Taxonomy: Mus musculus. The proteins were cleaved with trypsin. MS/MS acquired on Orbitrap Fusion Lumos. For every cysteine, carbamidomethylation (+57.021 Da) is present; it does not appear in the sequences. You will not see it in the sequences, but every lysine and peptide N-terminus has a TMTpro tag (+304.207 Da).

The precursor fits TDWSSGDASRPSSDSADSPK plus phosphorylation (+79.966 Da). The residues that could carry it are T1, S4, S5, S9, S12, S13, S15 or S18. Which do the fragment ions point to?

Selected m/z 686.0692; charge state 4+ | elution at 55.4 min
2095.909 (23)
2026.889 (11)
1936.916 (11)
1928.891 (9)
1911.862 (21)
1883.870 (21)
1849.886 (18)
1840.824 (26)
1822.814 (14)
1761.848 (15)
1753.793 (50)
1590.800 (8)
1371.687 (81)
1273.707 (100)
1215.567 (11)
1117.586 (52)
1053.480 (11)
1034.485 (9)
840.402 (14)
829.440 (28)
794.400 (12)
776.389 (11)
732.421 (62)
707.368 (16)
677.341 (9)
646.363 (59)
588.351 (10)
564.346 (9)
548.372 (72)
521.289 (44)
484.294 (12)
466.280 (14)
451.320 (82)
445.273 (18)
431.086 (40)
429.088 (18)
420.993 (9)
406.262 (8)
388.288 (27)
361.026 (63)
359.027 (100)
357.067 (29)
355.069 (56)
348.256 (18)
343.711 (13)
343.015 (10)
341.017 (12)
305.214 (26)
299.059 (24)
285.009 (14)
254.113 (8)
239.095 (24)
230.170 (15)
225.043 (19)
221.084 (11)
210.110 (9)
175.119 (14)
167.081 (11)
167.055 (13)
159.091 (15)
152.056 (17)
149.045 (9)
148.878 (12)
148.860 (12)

S18 is the modified position, so the peptide reads TDWSSGDASRPSSDSADS[Phospho]PK. The ion evidence from b15 at 1840.824, b16 at 1911.862 and b17 at 2026.889 matches a modified S18 and not a modification on S15. Evidence: b14 at 1753.793, b15 at 1840.824 and b16 at 1911.862. Fits S18. Does not fit S13. The ion evidence from b14 at 1753.793, b15 at 1840.824 and b16 at 1911.862 matches a modified S18 and not a modification on S12.

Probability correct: 98%
Annotated peaks: 451.320: y1; 548.372: y2; 732.421: y4-H3PO4; 1753.793: b14; 521.289: b2; 305.214: whole tag; 1840.824: b15; 2095.909: b18-H3PO4; 1911.862: b16; 1883.870: a16; 1849.886: y16-H3PO4; 707.368: b3; 159.091: W immonium; 1822.814: b15-H2O; 794.400: b4; 2026.889: b17; 1936.916: y17-H3PO4; 776.389: b4-H2O; 1053.480: b7; 406.262: b1; 1590.800: y13-H3PO4